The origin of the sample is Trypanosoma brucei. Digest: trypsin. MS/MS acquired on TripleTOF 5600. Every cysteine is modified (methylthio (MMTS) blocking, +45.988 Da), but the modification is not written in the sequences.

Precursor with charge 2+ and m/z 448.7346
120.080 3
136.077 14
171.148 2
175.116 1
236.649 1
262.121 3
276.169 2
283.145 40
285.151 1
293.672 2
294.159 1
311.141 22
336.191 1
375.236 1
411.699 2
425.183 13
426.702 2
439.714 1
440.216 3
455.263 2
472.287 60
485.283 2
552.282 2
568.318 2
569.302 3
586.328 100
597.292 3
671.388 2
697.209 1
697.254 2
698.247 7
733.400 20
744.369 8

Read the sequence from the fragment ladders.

Charge 2+ and m/z 448.7346 put the neutral mass of the precursor at 895.455 Da.

y ladder (C-terminus first), start = water + proton (19.018):
y1 175.116: +156.098 = R
y2 276.169: +101.053 = T
y3 375.236: +99.067 = V
y4 472.287: +97.051 = P
y5 586.328: +114.041 = N
y6 733.400: +147.072 = F
Last y -> MH+ (whole peptide): 163.06 = Y

b ions in order from the N-terminus, measured from a proton (1.007):
b2 311.141: +310.134 = a gap that fits F + Y (order open)
b3 425.183: +114.042 = N

Match = YFNPVTR, mass (calc.) = 895.455 Da.

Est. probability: 99%
Matched peaks:
y1 175.116
y2 276.169
y3 375.236
y4 472.287
y4^2+ 236.649
y5 586.328
y5^2+ 293.672
y6 733.400
b2 311.141
b3 425.183
y4-17 455.263
y5-18 568.318
y5-17 569.302
y5-17^2+ 285.151
a2 283.145
prec-17^2+ 440.216
internal-FN 262.121
Imm-F 120.080
Imm-Y 136.077